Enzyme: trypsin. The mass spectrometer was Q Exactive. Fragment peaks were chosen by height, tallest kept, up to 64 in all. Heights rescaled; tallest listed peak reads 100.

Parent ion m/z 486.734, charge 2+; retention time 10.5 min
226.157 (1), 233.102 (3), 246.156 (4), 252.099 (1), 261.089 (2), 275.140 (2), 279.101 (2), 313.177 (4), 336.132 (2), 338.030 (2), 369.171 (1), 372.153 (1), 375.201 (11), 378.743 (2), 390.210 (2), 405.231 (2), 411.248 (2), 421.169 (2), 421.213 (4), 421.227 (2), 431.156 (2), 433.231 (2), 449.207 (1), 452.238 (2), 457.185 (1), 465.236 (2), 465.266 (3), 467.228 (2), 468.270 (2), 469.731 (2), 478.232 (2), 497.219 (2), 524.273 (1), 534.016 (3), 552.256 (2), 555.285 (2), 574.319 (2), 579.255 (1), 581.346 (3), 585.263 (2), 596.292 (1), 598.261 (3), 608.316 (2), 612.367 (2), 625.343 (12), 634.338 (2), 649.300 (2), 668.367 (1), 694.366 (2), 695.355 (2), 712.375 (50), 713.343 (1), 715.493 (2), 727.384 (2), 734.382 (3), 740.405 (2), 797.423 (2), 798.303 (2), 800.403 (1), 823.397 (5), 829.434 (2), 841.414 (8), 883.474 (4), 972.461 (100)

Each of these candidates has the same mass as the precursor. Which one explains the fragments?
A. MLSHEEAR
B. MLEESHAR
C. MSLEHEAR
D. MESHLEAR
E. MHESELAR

D: MESHLEAR. Counting the matched b and y ions gives 5 for A, 3 for B, 5 for C, 9 for D and 3 for E.

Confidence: secure, 98%
Fragment assignments:
246.156: y2
261.089: b2
313.177: y5^2+
375.201: y3
421.213: y7^2+
467.228: internal-ESHL
598.261: b5
608.316: y5-NH3
625.343: y5
694.366: y6-H2O
695.355: y6-NH3
712.375: y6
823.397: y7-H2O
841.414: y7
972.461: precursor